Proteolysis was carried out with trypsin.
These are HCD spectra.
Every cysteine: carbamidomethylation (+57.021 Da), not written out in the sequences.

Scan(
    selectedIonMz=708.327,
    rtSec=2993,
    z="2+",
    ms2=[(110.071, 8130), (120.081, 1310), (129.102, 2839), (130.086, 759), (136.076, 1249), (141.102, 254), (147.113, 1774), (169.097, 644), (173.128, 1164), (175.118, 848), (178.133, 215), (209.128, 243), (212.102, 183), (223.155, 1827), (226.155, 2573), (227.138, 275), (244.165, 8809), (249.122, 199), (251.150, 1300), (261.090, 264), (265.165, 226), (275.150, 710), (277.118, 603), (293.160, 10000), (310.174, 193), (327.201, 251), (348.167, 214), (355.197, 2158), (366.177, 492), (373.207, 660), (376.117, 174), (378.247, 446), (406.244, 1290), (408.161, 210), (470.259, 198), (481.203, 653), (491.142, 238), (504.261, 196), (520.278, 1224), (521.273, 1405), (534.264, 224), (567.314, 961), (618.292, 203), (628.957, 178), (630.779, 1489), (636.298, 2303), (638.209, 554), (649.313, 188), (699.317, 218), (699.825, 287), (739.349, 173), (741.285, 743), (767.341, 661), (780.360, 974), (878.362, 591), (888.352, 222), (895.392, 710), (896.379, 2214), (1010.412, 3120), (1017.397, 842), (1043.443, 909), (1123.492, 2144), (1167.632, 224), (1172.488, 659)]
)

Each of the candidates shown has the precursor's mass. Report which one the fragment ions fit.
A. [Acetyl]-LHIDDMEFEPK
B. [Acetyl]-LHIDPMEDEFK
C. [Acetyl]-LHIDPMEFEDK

Option A, [Acetyl]-LHIDDMEFEPK. The matched b and y ions number 18 for A, 8 for B and 8 for C.

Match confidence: 99%
Peak identities:
110.071  imm. H
120.081  imm. F
129.102  y1-H2O
130.086  y1-NH3
147.113  y1
223.155  int(HI-CO)
226.155  y2-H2O
227.138  y2-NH3
244.165  y2
249.122  int(EF-CO)
251.150  int(HI)
261.090  int(ME)
265.165  a2
275.150  b2-H2O
277.118  int(EF)
293.160  b2
355.197  y3-H2O
366.177  int(HID)
373.207  y3
376.117  int(DME)
378.247  a3
406.244  b3
408.161  int(MEF)
481.203  int(HIDD)
491.142  int(DDME)
520.278  y4
521.273  b4
618.292  b5-H2O
630.779  y10(2+)
636.298  b5
649.313  y5
699.317  prec-H2O(2+)
699.825  prec-NH3(2+)
767.341  b6
780.360  y6
878.362  b7-H2O
895.392  y7
896.379  b7
1010.412  y8
1043.443  b8
1123.492  y9
1172.488  b9